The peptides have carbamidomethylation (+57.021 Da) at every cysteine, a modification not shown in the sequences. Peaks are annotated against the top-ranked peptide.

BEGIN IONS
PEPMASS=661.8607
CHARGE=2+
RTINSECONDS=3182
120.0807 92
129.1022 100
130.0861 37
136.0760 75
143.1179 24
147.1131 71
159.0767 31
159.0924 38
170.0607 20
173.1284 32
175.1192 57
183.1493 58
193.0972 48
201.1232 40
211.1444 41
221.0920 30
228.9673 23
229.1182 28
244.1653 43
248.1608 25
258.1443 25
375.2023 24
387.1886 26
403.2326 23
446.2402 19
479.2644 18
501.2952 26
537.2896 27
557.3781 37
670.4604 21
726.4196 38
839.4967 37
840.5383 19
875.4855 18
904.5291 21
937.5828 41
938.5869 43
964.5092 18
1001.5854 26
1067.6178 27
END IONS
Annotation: y1 +R at 175.1192; y5 at 557.3781; y6 +I at 670.4604; y8 +SM[Oxidation] at 904.5291; y9 +P at 1001.5854; y9^2 at 501.2952; b2 +GY at 221.0920; y9-CH4SO at 937.5828; a2 at 193.0972; imm(Y) at 136.0760; y9-CH4SO iso1 at 938.5869
Rank 1: GYTPSM[Oxidation]IGIVLR, probability 0.99
Mods: oxidation on M6 | Molecular formula: C59H99N15O17S | Theoretical neutral mass: 1321.7064 Da | Bond coverage: 6 of 11

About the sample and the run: Experimental condition: organism: Metallosphaera javensis; material: whole cells; treatment: none (host monoculture). Protease for the digest: trypsin. Fragment spectra were generated by HCD and measured on Orbitrap Exploris 480.